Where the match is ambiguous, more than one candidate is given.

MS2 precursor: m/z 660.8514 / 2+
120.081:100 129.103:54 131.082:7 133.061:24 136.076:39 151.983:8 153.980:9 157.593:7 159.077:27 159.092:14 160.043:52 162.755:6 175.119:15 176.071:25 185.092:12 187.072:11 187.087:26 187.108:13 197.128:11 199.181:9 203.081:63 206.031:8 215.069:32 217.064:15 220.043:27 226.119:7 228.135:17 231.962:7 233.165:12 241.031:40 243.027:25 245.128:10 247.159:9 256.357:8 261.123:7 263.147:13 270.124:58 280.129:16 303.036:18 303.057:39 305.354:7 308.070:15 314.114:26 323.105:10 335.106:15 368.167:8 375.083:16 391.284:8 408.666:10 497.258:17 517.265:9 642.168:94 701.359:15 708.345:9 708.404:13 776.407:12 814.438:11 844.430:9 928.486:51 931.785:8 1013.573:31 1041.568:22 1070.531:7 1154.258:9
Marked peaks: y1 +N = 133.061, y2 +F = 280.129, b2 +SA = 159.077, b7 = 701.359, b8 +L = 814.438, b9 +N = 928.486, b10 +L = 1041.568, a2 = 131.082, a10 = 1013.573, F immonium = 120.081
Assignment: SALRDSALNLFN - near certain, 99%
Monoisotopic mass: 1319.6834 Da
Intensity explained: 23%
Cleavages seen: 6 of 11
Organism: Homo sapiens

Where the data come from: The sample derives from Homo sapiens. The sample: material: organoid conditioned medium; treatment: forskolin; dose: 10 µM; time: 24 h secretion after 5 days differentiation; extract: 10 kDa filtrate, endogenous peptides. Digestion of the proteins employed trypsin. Fragmentation: HCD; instrument: Q Exactive HF.